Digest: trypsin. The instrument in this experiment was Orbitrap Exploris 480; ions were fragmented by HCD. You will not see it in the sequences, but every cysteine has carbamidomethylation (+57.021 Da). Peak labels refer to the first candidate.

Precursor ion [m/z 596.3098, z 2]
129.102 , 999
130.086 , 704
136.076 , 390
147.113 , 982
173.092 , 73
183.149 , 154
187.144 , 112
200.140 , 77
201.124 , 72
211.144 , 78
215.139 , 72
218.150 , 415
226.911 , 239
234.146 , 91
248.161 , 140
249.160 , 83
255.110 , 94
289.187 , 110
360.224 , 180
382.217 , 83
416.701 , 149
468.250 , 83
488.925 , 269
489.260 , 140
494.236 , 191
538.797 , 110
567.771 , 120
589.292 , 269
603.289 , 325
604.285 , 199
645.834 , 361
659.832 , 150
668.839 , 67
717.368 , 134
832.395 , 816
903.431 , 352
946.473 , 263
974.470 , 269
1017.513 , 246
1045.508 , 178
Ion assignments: 147.113 (y1), 218.150 (y2), 289.187 (y3), 360.224 (y4), 538.797 (y11²⁺), 604.285 (b6), 717.368 (b7), 832.395 (b8), 416.701 (b8²⁺), 903.431 (b9), 974.470 (b10), 1045.508 (b11), 129.102 (y1-H2O), 130.086 (y1-NH3), 200.140 (y2-H2O), 201.124 (y2-NH3), 255.110 (b2-NH3), 946.473 (a10), 1017.513 (a11)
Shortlist: {"DRFGGALDAAAK": "high"}
PTMs: none
Chemical formula: C51H82N16O17
Precursor mass error: +0.6 ppm
Bond coverage: 7 of 11
Specificity: one end was not made by the enzyme